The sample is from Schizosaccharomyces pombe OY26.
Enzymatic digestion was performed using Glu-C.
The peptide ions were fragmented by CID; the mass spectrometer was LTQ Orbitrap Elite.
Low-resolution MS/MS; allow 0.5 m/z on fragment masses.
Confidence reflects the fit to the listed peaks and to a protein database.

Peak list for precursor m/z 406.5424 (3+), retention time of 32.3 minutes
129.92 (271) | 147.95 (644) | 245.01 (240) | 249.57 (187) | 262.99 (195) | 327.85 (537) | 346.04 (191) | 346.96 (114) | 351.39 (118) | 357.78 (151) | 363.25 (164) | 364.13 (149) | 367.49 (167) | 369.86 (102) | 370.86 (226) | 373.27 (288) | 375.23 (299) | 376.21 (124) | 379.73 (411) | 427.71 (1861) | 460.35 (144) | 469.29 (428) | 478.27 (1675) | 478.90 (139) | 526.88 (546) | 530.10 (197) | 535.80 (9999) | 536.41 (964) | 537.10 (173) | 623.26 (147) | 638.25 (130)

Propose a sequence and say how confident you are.
1) KINAARAETDE, high, 99%

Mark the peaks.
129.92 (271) y1-18 | 147.95 (644) y1 | 245.01 (240) y2-18 | 249.57 (187) unknown | 262.99 (195) unknown | 327.85 (537) b6^2+ | 346.04 (191) unknown | 346.96 (114) unknown | 351.39 (118) unknown | 357.78 (151) unknown | 363.25 (164) unknown | 364.13 (149) unknown | 367.49 (167) unknown | 369.86 (102) unknown | 370.86 (226) unknown | 373.27 (288) unknown | 375.23 (299) unknown | 376.21 (124) unknown | 379.73 (411) unknown | 427.71 (1861) b8^2+ | 460.35 (144) unknown | 469.29 (428) b9-18^2+ | 478.27 (1675) b9^2+ | 478.90 (139) unknown | 526.88 (546) b10-18^2+ | 530.10 (197) unknown | 535.80 (9999) b10^2+ | 536.41 (964) unknown | 537.10 (173) unknown | 623.26 (147) unknown | 638.25 (130) unknown

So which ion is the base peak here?
The ion at m/z 535.80 is b10^2+, corresponding to the first 10 residues (KINAARAETD), charge 2+.

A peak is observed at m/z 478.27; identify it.
The signal at m/z 478.27 is annotated b9^2+: the first 9 residues (KINAARAET), charge 2+.

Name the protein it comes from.
Tropomyosin (cdc8, Q02088), residues 7 to 17.